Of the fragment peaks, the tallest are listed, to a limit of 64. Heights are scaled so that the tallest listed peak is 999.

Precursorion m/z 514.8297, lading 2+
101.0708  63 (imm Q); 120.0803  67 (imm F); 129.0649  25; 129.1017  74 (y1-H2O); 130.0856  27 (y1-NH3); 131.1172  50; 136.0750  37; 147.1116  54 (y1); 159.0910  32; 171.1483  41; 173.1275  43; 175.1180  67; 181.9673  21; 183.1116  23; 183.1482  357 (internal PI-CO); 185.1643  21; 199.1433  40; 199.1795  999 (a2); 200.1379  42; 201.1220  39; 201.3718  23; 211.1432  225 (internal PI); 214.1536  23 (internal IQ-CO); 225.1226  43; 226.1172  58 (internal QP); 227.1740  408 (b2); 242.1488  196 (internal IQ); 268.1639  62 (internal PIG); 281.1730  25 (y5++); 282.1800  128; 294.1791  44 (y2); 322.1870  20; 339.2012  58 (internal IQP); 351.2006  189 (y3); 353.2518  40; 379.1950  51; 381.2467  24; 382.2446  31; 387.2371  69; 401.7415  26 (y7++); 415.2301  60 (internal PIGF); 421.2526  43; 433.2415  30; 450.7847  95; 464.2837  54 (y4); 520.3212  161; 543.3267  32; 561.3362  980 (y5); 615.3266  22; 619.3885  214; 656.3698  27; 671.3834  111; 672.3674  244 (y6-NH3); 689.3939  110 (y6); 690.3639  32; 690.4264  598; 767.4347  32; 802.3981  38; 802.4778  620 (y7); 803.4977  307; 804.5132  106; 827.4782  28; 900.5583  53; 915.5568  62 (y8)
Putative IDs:
  LIIQPIGFK: 0.99
Modifications: none
Elemental formula: C51H85N11O11
Calculated mass: 1027.6430 Da
Error: +1.8 ppm
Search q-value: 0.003

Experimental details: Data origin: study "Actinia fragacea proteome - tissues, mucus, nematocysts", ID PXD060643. Organism(s): Actinia fragacea. Conditions of this sample: extract: SDT buffer protein extract, trypsin digest. Cleavage enzyme: trypsin. Run on Q Exactive HF.